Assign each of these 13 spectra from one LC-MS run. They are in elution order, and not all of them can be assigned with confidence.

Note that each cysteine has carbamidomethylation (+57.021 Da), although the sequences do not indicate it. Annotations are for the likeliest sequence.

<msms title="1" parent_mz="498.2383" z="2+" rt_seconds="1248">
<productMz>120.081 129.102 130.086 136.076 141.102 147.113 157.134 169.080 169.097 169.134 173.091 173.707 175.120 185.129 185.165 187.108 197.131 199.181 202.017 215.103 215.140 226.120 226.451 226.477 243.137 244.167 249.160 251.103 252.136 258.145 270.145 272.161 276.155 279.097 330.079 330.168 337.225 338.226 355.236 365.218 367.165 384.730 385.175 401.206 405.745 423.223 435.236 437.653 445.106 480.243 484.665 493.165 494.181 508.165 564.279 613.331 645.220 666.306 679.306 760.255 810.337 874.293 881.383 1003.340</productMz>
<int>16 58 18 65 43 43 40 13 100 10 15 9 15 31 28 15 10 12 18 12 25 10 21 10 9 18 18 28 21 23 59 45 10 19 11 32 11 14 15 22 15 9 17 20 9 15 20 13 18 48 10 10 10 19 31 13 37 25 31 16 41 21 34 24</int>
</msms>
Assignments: y1 (175.120), y3 (435.236), y4 (564.279), y5 (679.306), y7 (881.383), b2 (185.129), a2 (157.134), Imm-Y (136.076)
Peptide call: IAMDEPYR via the M+1 peak - strong, 90%

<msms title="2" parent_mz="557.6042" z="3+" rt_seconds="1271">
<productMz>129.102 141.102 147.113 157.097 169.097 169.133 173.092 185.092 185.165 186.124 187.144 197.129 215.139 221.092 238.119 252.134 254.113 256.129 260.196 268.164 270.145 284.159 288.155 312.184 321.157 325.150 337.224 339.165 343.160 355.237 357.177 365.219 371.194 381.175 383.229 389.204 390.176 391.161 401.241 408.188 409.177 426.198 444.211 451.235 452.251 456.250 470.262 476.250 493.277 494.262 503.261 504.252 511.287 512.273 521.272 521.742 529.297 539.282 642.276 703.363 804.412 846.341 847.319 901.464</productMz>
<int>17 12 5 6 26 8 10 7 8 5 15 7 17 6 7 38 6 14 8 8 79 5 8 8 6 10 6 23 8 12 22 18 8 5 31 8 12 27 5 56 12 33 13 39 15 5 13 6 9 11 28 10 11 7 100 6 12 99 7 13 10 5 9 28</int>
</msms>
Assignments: none
Peptide call: unassigned

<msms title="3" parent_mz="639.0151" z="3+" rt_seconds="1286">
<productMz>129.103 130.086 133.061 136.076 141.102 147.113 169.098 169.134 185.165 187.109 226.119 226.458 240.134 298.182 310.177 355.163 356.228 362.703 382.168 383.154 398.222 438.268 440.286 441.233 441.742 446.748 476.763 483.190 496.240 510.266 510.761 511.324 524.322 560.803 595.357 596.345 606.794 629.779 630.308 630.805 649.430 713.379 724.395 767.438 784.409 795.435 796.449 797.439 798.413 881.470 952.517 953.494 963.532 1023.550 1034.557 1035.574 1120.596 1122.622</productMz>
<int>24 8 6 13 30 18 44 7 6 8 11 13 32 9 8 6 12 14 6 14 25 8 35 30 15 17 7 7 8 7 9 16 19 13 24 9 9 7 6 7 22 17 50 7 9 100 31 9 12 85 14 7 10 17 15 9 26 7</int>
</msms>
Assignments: y1 (147.113), y4 (440.286), y5 (511.324), y7 (713.379), y8 (784.409), y9 (881.470), y9²⁺ (441.233), y10 (952.517), y10²⁺ (476.763), y11 (1023.550), y12 (1120.596), y12²⁺ (560.803), b4 (356.228), b6 (524.322), b7 (595.357), b7²⁺ (298.182), b8 (724.395), b8²⁺ (362.703), b9 (795.435), b9²⁺ (398.222), b10²⁺ (446.748), b11 (963.532), b12 (1034.557), y1-H2O (129.103), y1-NH3 (130.086), a9 (767.438), int(AP-CO) (141.102), int(AP) (169.098), int(AAP) (240.134)
Peptide call: K[Methyl]AAAPAAEAPAAPASDAPPVK - moderate, 70%

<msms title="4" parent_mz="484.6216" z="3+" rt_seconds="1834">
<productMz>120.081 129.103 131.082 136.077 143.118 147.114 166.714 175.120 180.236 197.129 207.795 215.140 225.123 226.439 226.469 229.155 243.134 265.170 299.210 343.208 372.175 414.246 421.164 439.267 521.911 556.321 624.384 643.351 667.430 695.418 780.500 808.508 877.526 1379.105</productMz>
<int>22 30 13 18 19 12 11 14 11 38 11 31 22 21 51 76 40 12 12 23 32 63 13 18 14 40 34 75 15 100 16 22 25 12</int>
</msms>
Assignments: y1 (175.120), y3 (343.208), y4 (414.246), y6 (556.321), y7 (643.351), b6 (624.384), b7 (695.418), b8 (808.508), b9-H2O (877.526), b9-H2O²⁺ (439.267), a7 (667.430), int(PV) (197.129)
Peptide call: TRPVLGALSAAAAPR via the M+1 peak - very strong, 99%

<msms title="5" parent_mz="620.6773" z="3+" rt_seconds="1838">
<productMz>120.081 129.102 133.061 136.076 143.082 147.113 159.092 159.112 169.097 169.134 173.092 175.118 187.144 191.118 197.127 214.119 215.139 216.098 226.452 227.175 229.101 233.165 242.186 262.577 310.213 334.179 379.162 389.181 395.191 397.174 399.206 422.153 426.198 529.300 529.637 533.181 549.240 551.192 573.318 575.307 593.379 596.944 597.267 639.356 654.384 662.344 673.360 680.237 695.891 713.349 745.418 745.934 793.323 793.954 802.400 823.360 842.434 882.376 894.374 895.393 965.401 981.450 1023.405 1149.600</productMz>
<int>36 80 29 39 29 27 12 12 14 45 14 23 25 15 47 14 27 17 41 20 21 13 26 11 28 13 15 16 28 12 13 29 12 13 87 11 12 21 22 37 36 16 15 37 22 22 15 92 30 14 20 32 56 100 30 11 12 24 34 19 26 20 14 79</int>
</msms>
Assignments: y1 (175.118), y6 (673.360), y7 (802.400), y10 (1149.600), y10²⁺ (575.307), y11²⁺ (639.356), y12²⁺ (695.891), y13²⁺ (745.418), y14²⁺ (793.954), y14³⁺ (529.637), y15³⁺ (573.318), b2 (143.082), int(PVL) (310.213), int(AMPV) (399.206)
Peptide call: AAMPVLKPLHEEAGLQR - very strong, 99%

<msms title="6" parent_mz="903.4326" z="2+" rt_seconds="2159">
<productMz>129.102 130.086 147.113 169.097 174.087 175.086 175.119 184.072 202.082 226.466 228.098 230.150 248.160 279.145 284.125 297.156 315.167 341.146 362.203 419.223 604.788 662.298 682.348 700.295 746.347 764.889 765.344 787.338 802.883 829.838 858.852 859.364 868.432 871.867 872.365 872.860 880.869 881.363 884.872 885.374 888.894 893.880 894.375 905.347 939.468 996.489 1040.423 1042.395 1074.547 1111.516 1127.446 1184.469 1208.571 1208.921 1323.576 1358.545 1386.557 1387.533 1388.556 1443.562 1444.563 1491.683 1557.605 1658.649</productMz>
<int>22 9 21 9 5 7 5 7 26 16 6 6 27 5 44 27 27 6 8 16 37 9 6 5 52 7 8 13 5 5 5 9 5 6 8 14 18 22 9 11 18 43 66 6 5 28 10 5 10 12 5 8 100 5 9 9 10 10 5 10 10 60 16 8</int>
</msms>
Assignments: y1 (175.119), y6 (682.348), y7 (868.432), y8 (939.468), y9 (996.489), y10 (1111.516), y11 (1208.571), y11²⁺ (604.788), y12²⁺ (662.298), y14 (1491.683), y14²⁺ (746.347), y15²⁺ (802.883), b2 (202.082), b3 (315.167), b2-H2O (184.072), b3-H2O (297.156), a2 (174.087), int(PA) (169.097), int(PAD) (284.125), int(PN[Deamidated]GA) (341.146)
Peptide call: NSIPADPN[Deamidated]GAWYTSGVR - strong, 90%

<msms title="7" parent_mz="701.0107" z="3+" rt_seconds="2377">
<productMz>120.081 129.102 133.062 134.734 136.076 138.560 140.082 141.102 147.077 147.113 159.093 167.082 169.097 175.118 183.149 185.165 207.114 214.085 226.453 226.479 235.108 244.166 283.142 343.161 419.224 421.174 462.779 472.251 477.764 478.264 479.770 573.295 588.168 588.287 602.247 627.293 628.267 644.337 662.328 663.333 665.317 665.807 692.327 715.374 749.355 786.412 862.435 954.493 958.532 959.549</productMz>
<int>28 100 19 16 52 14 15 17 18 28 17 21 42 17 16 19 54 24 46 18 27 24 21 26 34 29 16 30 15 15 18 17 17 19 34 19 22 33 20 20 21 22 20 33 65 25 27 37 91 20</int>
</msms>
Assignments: y1 (175.118), y4 (472.251), y5 (573.295), y6 (644.337), y7 (715.374), y8 (786.412), y10 (954.493), b2 (235.108), b4 (421.174), a2 (207.114), Imm-F (120.081)
Peptide call: SFADVPLEGETPAAAATPEAR via the M+1 peak - strong, 90%

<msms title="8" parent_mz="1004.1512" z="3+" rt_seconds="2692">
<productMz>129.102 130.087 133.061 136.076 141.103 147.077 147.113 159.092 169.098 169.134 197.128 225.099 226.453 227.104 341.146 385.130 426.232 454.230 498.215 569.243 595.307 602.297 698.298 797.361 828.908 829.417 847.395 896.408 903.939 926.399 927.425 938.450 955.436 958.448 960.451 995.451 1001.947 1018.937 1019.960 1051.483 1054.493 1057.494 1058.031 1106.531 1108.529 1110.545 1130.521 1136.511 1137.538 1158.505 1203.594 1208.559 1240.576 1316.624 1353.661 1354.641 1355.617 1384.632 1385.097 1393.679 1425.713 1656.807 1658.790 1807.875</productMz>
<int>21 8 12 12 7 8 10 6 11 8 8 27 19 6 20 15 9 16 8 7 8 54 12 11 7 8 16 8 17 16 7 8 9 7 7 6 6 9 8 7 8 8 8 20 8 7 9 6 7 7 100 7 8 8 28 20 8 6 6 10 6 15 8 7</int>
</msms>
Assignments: y1 (147.113), y8 (896.408), y10 (1106.531), y11 (1203.594), y11²⁺ (602.297), y15 (1656.807), y15²⁺ (828.908), b2 (225.099), b3 (385.130), b4 (498.215), b5 (569.243), b6 (698.298), b7 (797.361), b8 (926.399), b9 (1054.493), b11 (1240.576), b12 (1353.661), b15²⁺ (847.395), b16²⁺ (903.939), y1-H2O (129.102), y1-NH3 (130.087), int(PE) (227.104), int(PEN) (341.146), int(IPEN) (454.230), int(PPLTAD) (595.307), y15²⁺ 13C (829.417)
Peptide call: SHCIAEVEKDAIPENLPPLTADFAEDK via the M+1 peak - strong, 90%

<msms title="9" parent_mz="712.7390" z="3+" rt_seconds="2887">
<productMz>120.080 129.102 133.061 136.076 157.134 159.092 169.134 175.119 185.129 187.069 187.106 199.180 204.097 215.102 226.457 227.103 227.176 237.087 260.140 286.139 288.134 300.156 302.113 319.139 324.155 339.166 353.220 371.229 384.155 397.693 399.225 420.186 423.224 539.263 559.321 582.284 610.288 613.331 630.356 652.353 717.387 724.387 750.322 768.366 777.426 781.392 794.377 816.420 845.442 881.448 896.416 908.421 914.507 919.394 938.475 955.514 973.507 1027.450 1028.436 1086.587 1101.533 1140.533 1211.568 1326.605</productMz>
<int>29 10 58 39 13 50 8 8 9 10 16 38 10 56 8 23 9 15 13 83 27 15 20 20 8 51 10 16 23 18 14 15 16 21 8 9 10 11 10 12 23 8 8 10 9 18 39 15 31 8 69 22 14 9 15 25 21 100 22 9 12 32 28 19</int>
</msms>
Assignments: none
Peptide call: unassigned

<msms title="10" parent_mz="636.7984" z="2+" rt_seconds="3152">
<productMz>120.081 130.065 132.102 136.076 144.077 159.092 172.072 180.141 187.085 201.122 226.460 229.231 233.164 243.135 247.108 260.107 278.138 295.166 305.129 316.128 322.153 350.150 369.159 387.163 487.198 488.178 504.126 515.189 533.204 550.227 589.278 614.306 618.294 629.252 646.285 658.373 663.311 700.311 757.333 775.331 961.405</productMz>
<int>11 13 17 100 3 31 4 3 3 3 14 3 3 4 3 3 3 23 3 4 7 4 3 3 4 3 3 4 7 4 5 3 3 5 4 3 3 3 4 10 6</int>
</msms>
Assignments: y1 (132.102), y2 (295.166), b2 (172.072), b4 (387.163), b5 (550.227), b6 (663.311), b5-NH3 (533.204), b6-NH3 (646.285), b7-NH3 (775.331), b8-NH3 (961.405), a2 (144.077), int(LE) (243.135), int(EW) (316.128), int(WY-CO) (322.153), int(WY) (350.150), Imm-Y (136.076), Imm-W (159.092)
Peptide call: NGNTYLEWYL - very strong, 99%

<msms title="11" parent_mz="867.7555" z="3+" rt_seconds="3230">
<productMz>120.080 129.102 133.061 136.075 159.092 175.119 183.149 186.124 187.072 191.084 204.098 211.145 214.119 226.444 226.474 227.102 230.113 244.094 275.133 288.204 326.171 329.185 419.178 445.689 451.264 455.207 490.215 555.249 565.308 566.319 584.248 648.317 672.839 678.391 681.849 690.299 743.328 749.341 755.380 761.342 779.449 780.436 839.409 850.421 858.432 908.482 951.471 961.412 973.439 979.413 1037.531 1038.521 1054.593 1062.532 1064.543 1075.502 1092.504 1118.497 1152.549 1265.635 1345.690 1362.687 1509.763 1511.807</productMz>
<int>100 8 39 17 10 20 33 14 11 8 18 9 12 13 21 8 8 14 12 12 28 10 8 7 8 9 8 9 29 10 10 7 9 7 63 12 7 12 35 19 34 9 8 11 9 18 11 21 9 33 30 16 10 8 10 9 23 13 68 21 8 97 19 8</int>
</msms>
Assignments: y1 (175.119), y2 (288.204), y3 (451.264), y4 (565.308), y5 (678.391), y6 (779.449), y7 (908.482), y8 (1037.531), y9 (1152.549), y10 (1265.635), y11 (1362.687), y11²⁺ (681.849), y12 (1509.763), y12²⁺ (755.380), b10 (979.413), b11 (1092.504), y11-H2O²⁺ (672.839), b10-H2O (961.412), a2 (191.084), int(PI-CO) (183.149), int(PI) (211.145), int(PE) (227.102), int(PID) (326.171), Imm-F (120.080), Imm-Y (136.075)
Peptide call: MSPEFGSTAAIFPIDEETINYLR - very strong, 99%

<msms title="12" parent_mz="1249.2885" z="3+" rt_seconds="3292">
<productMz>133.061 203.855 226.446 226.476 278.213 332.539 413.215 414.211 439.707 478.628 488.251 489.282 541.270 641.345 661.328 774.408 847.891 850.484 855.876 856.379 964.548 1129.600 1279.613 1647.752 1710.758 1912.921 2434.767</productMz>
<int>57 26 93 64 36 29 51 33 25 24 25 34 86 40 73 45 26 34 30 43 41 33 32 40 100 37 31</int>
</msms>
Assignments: y4 (489.282), y6 (661.328), y7 (774.408), y15 (1710.758), y15²⁺ (855.876), b5 (413.215), b6 (541.270), b9 (850.484), y15²⁺ 13C (856.379)
Peptide call: AAQAAQPVILEPIMAVEVTTPEDYM[Oxidation]GEVIGDLNSR via the M+2 peak - weak, 60%

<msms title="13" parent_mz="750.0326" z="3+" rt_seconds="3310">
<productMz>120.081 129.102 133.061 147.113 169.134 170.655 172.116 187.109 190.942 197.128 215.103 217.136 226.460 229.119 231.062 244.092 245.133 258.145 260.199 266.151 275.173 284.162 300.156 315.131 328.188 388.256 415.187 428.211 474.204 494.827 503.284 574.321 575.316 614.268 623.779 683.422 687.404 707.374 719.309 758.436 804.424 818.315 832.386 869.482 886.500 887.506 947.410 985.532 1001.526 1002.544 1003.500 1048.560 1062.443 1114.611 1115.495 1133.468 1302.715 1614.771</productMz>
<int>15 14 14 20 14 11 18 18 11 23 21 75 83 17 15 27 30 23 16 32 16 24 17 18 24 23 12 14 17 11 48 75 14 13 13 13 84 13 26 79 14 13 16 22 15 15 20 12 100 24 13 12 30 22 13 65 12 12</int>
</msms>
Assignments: y1 (147.113), y2 (275.173), y3 (388.256), y4 (503.284), y5 (574.321), y6 (687.404), y7 (758.436), y8 (886.500), y9 (1001.526), y10 (1114.611), b2 (245.133), b5 (474.204), b8 (719.309), b9 (832.386), b10 (947.410), b11 (1062.443), b12 (1133.468), y1-H2O (129.102), y2-NH3 (258.145), y8-NH3 (869.482), a2 (217.136), int(ID) (229.119), int(DD) (231.062), int(DQ) (244.092), int(DAI) (300.156), int(DQA) (315.131), y8 13C (887.506)
Peptide call: MIGGDTSGIDDAIDQAIADLQK via the M+1 peak - very strong, 99%

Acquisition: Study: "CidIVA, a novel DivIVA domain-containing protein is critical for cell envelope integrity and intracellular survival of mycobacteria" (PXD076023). The study examines the function of DivIVA-domain proteins of Mycobacterium smegmatis, here the interaction partners of Msm5083 in lipid biogenesis. Anti-FLAG immunoprecipitates from a strain expressing 3XFLAG-tagged Msm5083 and from a control strain carrying the empty 3XFLAG vector, both grown 12 h, were compared in four biological replicates each. Sample conditions: organism: Mycobacterium smegmatis; material: cell lysate immunoprecipitate; treatment: anti-FLAG pull-down; time: 12 h growth. Digestion was done with trypsin. MS2 spectra: HCD, acquired on orbitrap.